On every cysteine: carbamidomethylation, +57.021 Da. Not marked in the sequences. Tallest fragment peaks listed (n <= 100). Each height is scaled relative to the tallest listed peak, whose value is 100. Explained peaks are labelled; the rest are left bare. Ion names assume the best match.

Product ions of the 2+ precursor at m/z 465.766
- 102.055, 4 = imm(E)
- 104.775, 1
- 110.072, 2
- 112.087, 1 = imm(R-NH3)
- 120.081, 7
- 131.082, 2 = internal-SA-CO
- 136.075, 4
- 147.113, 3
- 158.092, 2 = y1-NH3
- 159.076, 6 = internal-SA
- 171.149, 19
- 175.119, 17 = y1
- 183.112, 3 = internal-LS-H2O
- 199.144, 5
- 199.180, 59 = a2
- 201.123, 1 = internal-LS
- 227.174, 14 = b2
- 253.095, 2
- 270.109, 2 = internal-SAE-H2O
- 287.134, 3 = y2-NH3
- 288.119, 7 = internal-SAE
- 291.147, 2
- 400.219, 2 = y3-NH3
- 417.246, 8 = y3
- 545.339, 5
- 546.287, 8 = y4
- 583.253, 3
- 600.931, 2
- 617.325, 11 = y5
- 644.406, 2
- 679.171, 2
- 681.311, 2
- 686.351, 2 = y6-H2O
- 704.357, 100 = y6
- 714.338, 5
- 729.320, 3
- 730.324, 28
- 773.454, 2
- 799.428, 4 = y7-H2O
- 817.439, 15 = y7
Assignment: LLSAEIER (99%)
PTMs: none
Monoisotopic mass: 929.5182 Da
Intensity explained: 74%
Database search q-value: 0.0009
Source protein: KH domain-containing, RNA-binding, signal transduction-associated protein 1 (khdrbs1a, Q6NW56)
Position in protein: 38-45
Protein's organism: Danio rerio
Observed mass: 929.517 Da

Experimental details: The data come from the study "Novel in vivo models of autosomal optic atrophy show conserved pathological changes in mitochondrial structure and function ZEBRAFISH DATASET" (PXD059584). Source species: Danio rerio. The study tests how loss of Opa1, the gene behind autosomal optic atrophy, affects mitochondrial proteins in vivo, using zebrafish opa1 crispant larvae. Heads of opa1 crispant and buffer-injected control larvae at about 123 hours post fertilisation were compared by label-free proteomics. Recorded for this sample: material: larval heads. The proteins underwent trypsin digestion. Measured on Q Exactive. Fragment peaks have been charge-reduced to 1+ wherever their charge could be determined.